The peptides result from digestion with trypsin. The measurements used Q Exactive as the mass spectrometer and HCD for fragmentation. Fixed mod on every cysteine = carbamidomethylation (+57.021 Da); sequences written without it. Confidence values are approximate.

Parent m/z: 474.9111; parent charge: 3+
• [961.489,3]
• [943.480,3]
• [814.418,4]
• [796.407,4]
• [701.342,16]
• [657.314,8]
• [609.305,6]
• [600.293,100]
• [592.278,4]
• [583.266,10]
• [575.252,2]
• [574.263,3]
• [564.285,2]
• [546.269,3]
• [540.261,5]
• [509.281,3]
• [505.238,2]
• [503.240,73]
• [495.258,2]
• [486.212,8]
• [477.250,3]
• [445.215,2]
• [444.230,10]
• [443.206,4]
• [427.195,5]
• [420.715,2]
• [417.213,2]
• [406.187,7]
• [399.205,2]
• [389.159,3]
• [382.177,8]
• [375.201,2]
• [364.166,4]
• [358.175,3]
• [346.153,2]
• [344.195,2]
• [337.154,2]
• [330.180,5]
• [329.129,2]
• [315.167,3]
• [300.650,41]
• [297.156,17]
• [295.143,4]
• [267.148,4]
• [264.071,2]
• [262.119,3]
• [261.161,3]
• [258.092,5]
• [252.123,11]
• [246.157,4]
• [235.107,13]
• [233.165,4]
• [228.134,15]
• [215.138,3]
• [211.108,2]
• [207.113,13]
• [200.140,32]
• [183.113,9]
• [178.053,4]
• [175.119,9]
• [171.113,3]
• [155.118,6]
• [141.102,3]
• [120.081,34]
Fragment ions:
120.08	immonium F
175.12	y1
200.14	a2
207.11	int(SF-CO)
211.11	b2-NH3
215.14	int(LT)
228.13	b2
233.17	int(FL-CO)
235.11	int(SF)
246.16	y2
252.12	y4²⁺
258.09	int(PC)
261.16	int(FL)
267.15	int(FF-CO)
295.14	int(FF)
297.16	b3-H2O
300.65	y5²⁺
315.17	b3
329.13	int(PCA)
364.17	int(SFF-H2O)
382.18	int(SFF)
389.16	y3-NH3
399.21	y7-NH3²⁺
406.19	y3
444.23	b4-H2O
486.21	y4-NH3
495.26	int(LSFF)
503.24	y4
546.27	y9-NH3²⁺
583.27	y5-NH3
592.28	b5-NH3
600.29	y5
609.31	b5
701.34	y6
796.41	y7-H2O
814.42	y7
943.48	y8-H2O
961.49	y8
Suggested sequence: NLSFFLTPPCAR
Reliability: 0.99
Next best: nothing close
Modified residues: only the fixed ones; Elemental formula: C65H99N17O17S; Precursor error: -0.8 ppm; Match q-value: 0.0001; Protein: Signal transducer and activator of transcription 1-alpha/beta (STAT1, P42224); Protein's organism: Homo sapiens; Measured neutral mass: 1421.711 Da; Residues the ladder does not order: N1-L2